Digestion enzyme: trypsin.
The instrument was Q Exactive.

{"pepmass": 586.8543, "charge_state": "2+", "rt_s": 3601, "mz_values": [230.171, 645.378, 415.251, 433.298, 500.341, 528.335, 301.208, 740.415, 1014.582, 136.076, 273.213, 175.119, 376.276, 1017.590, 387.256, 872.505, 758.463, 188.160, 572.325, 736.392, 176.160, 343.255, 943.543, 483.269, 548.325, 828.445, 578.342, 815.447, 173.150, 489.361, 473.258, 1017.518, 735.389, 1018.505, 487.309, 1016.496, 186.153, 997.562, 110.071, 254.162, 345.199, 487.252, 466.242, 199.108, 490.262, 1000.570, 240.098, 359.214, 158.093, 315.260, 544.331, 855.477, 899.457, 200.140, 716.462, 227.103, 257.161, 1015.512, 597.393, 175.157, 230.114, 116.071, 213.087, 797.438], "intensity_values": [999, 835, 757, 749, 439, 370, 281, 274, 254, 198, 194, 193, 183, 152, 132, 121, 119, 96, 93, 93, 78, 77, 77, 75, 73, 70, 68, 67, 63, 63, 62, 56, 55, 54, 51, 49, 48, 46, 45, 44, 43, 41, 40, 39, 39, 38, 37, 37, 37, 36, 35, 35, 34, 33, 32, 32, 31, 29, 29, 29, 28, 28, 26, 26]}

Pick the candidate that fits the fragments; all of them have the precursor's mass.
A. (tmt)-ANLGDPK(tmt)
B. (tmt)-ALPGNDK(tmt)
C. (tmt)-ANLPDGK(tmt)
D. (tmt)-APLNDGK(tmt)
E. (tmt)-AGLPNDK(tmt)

Candidate C, (tmt)-ANLPDGK(tmt).

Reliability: high
Fragment matches: {"y1": 376.28, "y2": 433.30, "y3": 548.33, "y4": 645.38, "y5": 758.46, "y6": 872.51, "b1": 301.21, "b2": 415.25, "b3": 528.34, "b5": 740.42, "b6": 797.44, "y6-NH3": 855.48, "a1": 273.21, "a2": 387.26, "a3": 500.34, "precursor-NH3²⁺": 578.34, "internal PD": 213.09, "intact tag": 230.17}